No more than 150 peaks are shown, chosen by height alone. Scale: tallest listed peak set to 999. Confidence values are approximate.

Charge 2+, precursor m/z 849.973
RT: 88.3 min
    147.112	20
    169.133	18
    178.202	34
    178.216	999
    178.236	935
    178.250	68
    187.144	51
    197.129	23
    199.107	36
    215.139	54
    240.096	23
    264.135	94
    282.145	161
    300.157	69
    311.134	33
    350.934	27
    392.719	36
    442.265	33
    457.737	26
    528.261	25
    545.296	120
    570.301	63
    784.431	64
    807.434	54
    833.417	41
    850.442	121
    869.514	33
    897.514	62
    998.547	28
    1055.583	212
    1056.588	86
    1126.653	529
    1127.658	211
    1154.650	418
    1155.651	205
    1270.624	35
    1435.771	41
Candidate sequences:
- RALNDTIITGVPTTIN - 0.90
Modified residues: none
Elemental formula: C73H127N21O25
Share of listed intensity explained: 44%
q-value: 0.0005
Neutral mass: 1697.931 Da
Order not shown by the fragments: R1-D5, T6-I7, T9-G10, P12-N16
What each peak is: 282.145 internal PTT-H2O; 300.157 internal PTT; 528.261 y5-NH3; 545.296 y5; 570.301 b5; 784.431 b7; 869.514 a8; 897.514 b8; 1055.583 b10; 1056.588 b10 13C; 1126.653 a11; 1127.658 a11 13C; 1154.650 b11; 1155.651 b11 13C

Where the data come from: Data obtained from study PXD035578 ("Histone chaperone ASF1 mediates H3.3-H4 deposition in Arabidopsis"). The origin of the sample is Arabidopsis thaliana. Conditions of this sample: strain: Col-0; method: IP-MS, 140 min gradient, Orbitrap. Proteolysis was carried out with trypsin. Fragmentation: HCD.